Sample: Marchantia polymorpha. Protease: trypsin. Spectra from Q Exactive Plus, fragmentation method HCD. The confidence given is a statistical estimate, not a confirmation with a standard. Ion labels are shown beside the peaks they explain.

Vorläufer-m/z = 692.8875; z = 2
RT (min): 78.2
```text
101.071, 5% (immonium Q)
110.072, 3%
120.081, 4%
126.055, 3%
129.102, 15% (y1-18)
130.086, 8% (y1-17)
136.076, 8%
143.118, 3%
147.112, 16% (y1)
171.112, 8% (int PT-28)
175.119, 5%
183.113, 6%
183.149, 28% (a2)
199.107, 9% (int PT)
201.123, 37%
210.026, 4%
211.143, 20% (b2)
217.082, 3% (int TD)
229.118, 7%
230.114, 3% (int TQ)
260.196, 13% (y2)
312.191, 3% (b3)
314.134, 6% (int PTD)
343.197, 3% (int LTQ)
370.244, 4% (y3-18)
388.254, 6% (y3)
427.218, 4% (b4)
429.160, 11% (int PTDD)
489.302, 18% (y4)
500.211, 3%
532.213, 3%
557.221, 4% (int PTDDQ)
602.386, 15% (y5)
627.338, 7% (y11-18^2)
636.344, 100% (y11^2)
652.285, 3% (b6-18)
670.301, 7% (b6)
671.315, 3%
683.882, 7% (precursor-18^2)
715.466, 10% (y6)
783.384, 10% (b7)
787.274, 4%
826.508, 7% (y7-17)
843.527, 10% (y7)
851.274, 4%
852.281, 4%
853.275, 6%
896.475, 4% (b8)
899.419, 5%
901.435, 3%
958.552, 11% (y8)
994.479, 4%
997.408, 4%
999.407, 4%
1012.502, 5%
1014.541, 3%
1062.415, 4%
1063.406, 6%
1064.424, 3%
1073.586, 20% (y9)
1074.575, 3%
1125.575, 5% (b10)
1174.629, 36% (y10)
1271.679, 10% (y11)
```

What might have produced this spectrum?
LPTDDQLLTQIK - secure

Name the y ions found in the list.
y1, y2, y3, y4, y5, y6, y7, y8, y9, y10 and y11.